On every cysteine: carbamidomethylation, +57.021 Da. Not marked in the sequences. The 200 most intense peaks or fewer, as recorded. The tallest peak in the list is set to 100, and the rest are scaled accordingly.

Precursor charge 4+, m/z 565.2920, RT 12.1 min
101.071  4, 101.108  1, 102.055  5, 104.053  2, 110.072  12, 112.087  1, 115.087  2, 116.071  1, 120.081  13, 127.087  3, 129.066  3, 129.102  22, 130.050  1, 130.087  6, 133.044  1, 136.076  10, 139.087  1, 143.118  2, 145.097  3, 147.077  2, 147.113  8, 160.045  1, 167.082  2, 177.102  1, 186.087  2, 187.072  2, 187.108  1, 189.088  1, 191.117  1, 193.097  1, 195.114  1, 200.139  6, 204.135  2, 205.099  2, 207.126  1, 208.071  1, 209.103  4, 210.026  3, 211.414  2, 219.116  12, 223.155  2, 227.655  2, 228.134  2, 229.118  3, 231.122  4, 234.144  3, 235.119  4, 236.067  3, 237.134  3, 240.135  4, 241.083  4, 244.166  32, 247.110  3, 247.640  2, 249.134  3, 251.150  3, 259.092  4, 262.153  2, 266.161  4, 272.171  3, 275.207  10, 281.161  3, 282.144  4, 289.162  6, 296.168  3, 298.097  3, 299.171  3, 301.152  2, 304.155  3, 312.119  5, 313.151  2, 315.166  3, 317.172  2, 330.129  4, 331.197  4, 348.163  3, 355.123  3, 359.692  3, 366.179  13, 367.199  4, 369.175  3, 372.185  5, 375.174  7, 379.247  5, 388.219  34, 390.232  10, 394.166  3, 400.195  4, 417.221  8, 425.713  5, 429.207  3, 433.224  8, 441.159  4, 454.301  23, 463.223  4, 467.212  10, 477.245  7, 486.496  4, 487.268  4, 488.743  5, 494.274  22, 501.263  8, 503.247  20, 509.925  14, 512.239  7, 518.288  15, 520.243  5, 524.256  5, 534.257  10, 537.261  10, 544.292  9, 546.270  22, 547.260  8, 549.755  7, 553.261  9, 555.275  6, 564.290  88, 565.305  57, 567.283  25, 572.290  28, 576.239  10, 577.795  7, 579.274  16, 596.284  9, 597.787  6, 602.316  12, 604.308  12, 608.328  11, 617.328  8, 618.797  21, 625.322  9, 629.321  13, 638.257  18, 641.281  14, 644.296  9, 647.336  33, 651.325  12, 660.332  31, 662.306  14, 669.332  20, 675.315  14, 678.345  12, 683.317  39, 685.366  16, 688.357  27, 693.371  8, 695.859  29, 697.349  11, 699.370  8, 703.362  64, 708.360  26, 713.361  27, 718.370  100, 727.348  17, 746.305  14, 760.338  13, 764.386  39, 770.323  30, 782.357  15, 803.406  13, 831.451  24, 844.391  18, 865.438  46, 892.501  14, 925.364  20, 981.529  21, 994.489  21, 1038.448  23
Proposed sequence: QGLMTTVHASTATQKTVDGPSK, 0.90
Mods: none
Formula: C94H160N28O34S
Error: +0.7 ppm
Explained intensity: 21%
Observed mass: 2257.139 Da
Interpreted peaks:
147.113	y1
234.144	y2
331.197	y3
388.219	y4
503.247	y5
602.316	y6
703.362	y7
831.451	y8
660.332	y13++
695.859	y14++
764.386	y15++
509.925	y15+++
186.087	b2
299.171	b3
129.102	y1-H2O
130.087	y1-NH3
651.325	y13-H2O++
281.161	b3-H2O
282.144	b3-NH3
713.361	b7-H2O
425.713	b8-H2O++
555.275	b11-H2O++
101.071	a1
301.152	internal-ATQ
369.175	internal-VDGP
101.108	imm(K)
104.053	imm(M)
110.072	imm(H)

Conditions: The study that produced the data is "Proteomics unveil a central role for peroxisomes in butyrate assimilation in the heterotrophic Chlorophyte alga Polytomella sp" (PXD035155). This one is from Polytomella sp. SAG 198.80. Recorded for this sample: strain: SAG 198.80; material: cells; medium: HBP medium with butyrate (1 gC/L); time: exponential growth phase. The proteins were cleaved with trypsin. Mass spectrometer: Q Exactive HF.